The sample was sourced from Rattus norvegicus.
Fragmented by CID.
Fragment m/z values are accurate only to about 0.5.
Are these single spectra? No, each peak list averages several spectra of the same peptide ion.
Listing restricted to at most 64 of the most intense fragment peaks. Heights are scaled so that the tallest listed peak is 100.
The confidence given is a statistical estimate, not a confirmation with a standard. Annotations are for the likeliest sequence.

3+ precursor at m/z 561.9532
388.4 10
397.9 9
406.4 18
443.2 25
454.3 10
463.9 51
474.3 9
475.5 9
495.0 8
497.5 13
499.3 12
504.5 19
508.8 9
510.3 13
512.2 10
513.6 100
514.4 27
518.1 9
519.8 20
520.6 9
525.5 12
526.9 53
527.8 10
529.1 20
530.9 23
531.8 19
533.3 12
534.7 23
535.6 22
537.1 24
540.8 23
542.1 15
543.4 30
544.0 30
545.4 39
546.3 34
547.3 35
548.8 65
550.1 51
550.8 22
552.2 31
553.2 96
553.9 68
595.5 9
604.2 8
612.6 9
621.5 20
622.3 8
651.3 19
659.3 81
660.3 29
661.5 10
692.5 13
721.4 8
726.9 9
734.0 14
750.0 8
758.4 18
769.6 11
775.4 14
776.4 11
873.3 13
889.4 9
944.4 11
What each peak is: 406.4 = b8^2+, 443.2 = y5, 463.9 = b9^2+, 513.6 = b10^2+ or b16^3+, 621.5 = b12^2+, 659.3 = y7, 660.3 = y7 isotope, 734.0 = b15^2+, 750.0 = y15^2+, 758.4 = y8, 769.6 = b16^2+, 873.3 = y9, 944.4 = y10
Proposed peptides:
* GKHAAFQADVSEGPAAK - confident
Modifications: none | Formula: C73H114N22O24 | Bonds covered: 8 of 16 | From protein: (3R)-3-hydroxyacyl-CoA dehydrogenase (Hsd17b8, Q6MGB5) | Location: 65-81 | Residues the ladder does not order: G1-K2, H3-Q7, S11-E12, G13-A15